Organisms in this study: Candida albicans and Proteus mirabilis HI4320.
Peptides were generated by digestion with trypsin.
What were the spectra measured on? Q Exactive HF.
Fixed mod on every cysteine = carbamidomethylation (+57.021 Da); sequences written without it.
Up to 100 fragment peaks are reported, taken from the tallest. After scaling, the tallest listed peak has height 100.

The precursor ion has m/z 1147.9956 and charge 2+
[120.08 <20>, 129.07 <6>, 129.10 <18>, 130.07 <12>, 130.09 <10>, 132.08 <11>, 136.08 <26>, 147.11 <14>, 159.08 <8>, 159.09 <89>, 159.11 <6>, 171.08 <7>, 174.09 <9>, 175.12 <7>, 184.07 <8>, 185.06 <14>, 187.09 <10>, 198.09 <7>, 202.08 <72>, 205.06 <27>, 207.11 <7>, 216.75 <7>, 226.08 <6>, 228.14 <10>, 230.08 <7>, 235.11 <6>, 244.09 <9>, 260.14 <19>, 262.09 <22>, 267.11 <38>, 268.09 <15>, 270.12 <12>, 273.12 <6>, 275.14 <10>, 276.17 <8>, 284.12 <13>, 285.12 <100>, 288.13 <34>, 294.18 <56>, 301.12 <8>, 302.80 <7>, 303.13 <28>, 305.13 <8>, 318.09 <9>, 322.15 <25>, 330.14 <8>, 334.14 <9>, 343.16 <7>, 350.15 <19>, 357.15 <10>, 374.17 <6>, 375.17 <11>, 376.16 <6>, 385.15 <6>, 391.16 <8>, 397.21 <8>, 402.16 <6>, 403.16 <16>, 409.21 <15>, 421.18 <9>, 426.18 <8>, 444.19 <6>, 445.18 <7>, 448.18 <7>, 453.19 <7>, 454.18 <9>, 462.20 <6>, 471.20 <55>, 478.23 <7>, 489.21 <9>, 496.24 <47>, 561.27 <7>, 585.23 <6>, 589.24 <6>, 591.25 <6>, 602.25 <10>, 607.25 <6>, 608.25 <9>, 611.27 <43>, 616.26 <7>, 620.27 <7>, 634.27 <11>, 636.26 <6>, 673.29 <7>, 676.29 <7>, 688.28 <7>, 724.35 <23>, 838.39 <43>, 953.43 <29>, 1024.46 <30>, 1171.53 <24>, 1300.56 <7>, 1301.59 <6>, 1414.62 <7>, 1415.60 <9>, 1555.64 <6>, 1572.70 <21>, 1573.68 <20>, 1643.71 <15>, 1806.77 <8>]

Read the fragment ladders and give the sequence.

The precursor m/z of 1147.9956 at charge 2+ translates to a neutral mass of 2293.977 Da.

We read the y series from the C-terminus, starting from water plus a proton (19.018):
y1 147.11: +128.09 = K
y2 294.18: +147.07 = F
y3 409.21: +115.03 = D
y4 496.24: +87.03 = S
y5 611.27: +115.03 = D
y6 724.35: +113.08 = L/I
y7 838.39: +114.04 = N
y8 953.43: +115.04 = D
y9 1024.46: +71.03 = A
y10 1171.53: +147.07 = F
y11 1300.56: +129.03 = E
y12 1414.62: +114.06 = N
y14 1572.70: +158.08 = a gap, perhaps A + S, or G + T
From the final y ion to the full peptide (MH+): 722.28 = a stretch that the mass alone does not identify

The b series goes from the N-terminus, and its starting value is a proton (1.007):
b2 202.08: +201.07 = a gap, perhaps N + S
b3 303.13: +101.05 = T
b4 489.21: +186.08 = W

From b 489.21, y 1572.70 and the neutral mass: 234.08 = a gap, perhaps A + Y, or F + S, or M(+15.99) + S

The steps fix <201.07>TW<234.08><158.08>NEFADNLDSDFK, where a mass stands for residues that they leave open. Leu and Ile weigh the same, so both are written L.

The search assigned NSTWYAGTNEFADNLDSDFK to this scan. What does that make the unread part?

Gap 201.07 -> NS (201.075)
Gap 234.08 -> YA (234.100)
Gap 158.08 -> GT (158.069)
The peptide's calculated mass is 2293.976 Da.

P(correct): 99%
Marked peaks: 285.12 = b3-H2O+ | 159.09 = imm W | 202.08 = b2+ | 294.18 = y2+ | 471.20 = b4-H2O+ | 496.24 = y4+ | 611.27 = y5+ | 838.39 = y7+ | 288.13 = internal TW | 1024.46 = y9+ | 953.43 = y8+ | 303.13 = b3+ | 136.08 = imm Y | 322.15 = internal WY-CO | 1171.53 = y10+ | 724.35 = y6+ | 1572.70 = y14+ | 120.08 = imm F | 260.14 = internal TW-CO | 350.15 = internal WY | 129.10 = y1-H2O+ | 1643.71 = y15+ | 409.21 = y3+ | 147.11 = y1+ | 185.06 = b2-NH3+ | 270.12 = internal TW-H2O | 634.27 = b5-H2O+ | 375.17 = internal STW | 357.15 = internal STW-H2O | 275.14 = a3+ | 130.09 = y1-NH3+ | 228.14 = internal NL | 174.09 = a2+ | 489.21 = b4+ | 318.09 = internal DSD | 334.14 = internal FAD | 244.09 = internal NE | 391.16 = internal NEF | 301.12 = internal ADN | 276.17 = y2-H2O+ | 184.07 = b2-H2O+ | 1806.77 = y16+ | 159.08 = internal GT | 230.08 = internal DN | 343.16 = internal DNL | 478.23 = y4-H2O+ | 1414.62 = y12+ | 1300.56 = y11+ | 448.18 = internal FADN | 207.11 = internal YA-CO | 129.07 = internal AG | 273.12 = internal GTN | 402.16 = internal GTNE | 235.11 = internal YA | 226.08 = internal NE-H2O | 1555.64 = y14-NH3+ | 462.20 = internal NEFA